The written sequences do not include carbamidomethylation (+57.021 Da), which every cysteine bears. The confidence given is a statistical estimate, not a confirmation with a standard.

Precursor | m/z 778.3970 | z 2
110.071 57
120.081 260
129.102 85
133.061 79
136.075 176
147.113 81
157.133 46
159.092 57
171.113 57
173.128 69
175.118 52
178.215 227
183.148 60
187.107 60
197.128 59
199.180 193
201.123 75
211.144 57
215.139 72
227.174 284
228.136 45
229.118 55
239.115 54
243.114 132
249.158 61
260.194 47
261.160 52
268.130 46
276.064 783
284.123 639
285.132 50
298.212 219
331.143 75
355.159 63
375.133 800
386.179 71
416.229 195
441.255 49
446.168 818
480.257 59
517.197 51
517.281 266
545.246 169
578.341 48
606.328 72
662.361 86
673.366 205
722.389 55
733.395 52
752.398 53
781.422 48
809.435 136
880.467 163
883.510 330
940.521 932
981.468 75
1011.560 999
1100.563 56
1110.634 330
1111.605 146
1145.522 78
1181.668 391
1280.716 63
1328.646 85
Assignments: 416.229: y3 +HFL, 517.281: y4 +T, 673.366: y6 +GV, 883.510: y8 +PL, 940.521: y9 +G, 1011.560: y10 +A, 1110.634: y11 +V, 1181.668: y12 +A, 1280.716: y13 +V, 276.064: b2 +DC, 375.133: b3 +V, 446.168: b4 +A, 545.246: b5 +V, 261.160: y2-18, 171.113: internal VA, 173.128: internal VT-28, 183.148: internal PL-28, 201.123: internal VT, 211.144: internal PL, 228.136: internal VAG, 239.115: internal TH, 285.132: internal HF, 331.143: internal CVA, 386.179: internal THF, 110.071: immonium H, 120.081: immonium F
Candidate: DCVAVAGPLGVTHFL
Estimated probability: 0.90
Mods: only the fixed ones | Formula: C70H110N18O20S | Backbone bonds with an ion: 9 of 14 | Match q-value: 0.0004 | Peptide ends: one end was not made by the enzyme | Residues the ladder does not order: D1-C2, P8-L9, G10-V11, H13-L15

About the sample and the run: Synthetic tryptic peptides representing human proteins were made in pools of about 1,000 peptides and measured by LC-MS/MS. Runs differ by peptide pool and by fragmentation method (HCD, CID, ETD, EThCD), to build a spectral library for deep-learning spectrum prediction. Sample details: run type: standard; material: synthetic tryptic peptide pool. These are HCD spectra acquired on Orbitrap Fusion ETD. The sample consists of synthetic peptides.